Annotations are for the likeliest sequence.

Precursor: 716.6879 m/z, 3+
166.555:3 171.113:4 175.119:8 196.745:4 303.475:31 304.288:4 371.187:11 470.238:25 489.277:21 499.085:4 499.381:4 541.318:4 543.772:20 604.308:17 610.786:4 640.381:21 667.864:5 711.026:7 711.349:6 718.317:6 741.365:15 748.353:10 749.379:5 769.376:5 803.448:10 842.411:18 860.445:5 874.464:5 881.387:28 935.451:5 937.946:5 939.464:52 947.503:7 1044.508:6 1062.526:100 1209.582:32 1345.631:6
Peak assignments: y1 +R at 175.12, y5 at 489.28, y6 +D at 604.31, y7 +H at 741.37, y7 2+ at 371.19, y8 +T at 842.41, y9 +P at 939.46, y9 2+ at 470.24, y10 2+ +F at 543.77, y13 +GSD at 1345.63, b5 at 541.32, b6 +V at 640.38, b7 +Y at 803.45, b8 +G at 860.45, b9 +S at 947.50, b10 +D at 1062.53, b11 +F at 1209.58, b18 2+ at 937.95, b10-H2O at 1044.51, precursor-NH3 3+ at 711.03
Sequences that fit:
1) RPSLSVYGSDFPTHDGTGVR	99%
Modifications: none
Molecular formula: C93H142N28O31
Share of listed intensity explained: 75%
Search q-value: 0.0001
Species: Drosophila melanogaster
Measured neutral mass: 2147.042 Da
Order taken from the database: R1-S5, G16-G18

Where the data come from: The sample was taken from Drosophila melanogaster. Experimental condition: material: cultured cells; medium: Schneider's Drosophila medium; time: 48 h. Proteins were subjected to digestion with trypsin. Recorded with HCD fragmentation (instrument: Q Exactive HF).